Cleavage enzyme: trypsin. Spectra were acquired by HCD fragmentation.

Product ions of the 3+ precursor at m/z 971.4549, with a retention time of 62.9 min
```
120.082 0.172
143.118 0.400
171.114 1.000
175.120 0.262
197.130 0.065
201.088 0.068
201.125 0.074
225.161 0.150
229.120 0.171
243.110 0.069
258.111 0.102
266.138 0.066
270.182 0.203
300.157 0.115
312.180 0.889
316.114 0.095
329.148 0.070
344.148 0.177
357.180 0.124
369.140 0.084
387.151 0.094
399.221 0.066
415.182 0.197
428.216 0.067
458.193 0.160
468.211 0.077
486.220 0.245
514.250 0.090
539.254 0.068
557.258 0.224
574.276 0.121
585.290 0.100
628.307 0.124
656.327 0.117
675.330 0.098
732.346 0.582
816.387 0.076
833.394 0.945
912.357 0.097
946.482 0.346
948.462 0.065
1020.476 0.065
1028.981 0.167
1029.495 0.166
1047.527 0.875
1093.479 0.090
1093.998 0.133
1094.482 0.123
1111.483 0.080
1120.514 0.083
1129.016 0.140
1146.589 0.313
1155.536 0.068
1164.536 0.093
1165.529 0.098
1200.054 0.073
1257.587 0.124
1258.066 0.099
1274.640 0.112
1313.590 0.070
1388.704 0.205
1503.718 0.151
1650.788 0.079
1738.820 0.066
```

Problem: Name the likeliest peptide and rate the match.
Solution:
* VAVEDAAAEN(deam)GFSFDNQVTITGTFDHR (prob. 85%)

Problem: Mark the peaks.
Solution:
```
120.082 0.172 Imm-F
143.118 0.400 a2
171.114 1.000 b2
175.120 0.262 y1
197.130 0.065 none
201.088 0.068 internal AE
201.125 0.074 internal VT
225.161 0.150 none
229.120 0.171 internal VE
243.110 0.069 internal NQ
258.111 0.102 internal DAA
266.138 0.066 none
270.182 0.203 b3
300.157 0.115 internal AVE
312.180 0.889 y2
316.114 0.095 internal EDA
329.148 0.070 internal DAAA
344.148 0.177 internal VED
357.180 0.124 none
369.140 0.084 none
387.151 0.094 internal EDAA
399.221 0.066 b4
415.182 0.197 internal AVED
428.216 0.067 none
458.193 0.160 none
468.211 0.077 none
486.220 0.245 none
514.250 0.090 b5
539.254 0.068 none
557.258 0.224 none
574.276 0.121 y4
585.290 0.100 b6
628.307 0.124 none
656.327 0.117 b7
675.330 0.098 y5
732.346 0.582 y6
816.387 0.076 none
833.394 0.945 y7
912.357 0.097 none
946.482 0.346 y8
948.462 0.065 none
1020.476 0.065 y18-NH3^2+
1028.981 0.167 y18^2+
1029.495 0.166 none
1047.527 0.875 y9
1093.479 0.090 none
1093.998 0.133 none
1094.482 0.123 none
1111.483 0.080 none
1120.514 0.083 y20-NH3^2+
1129.016 0.140 y20^2+
1146.589 0.313 y10
1155.536 0.068 y21-H2O^2+
1164.536 0.093 y21^2+
1165.529 0.098 none
1200.054 0.073 y22^2+
1257.587 0.124 none
1258.066 0.099 none
1274.640 0.112 y11
1313.590 0.070 y24-NH3^2+
1388.704 0.205 y12
1503.718 0.151 y13
1650.788 0.079 y14
1738.820 0.066 none
```

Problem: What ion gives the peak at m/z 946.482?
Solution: m/z: 946.482 | Ion: y8 | Description: the last 8 residues (ITGTFDHR), charge 1+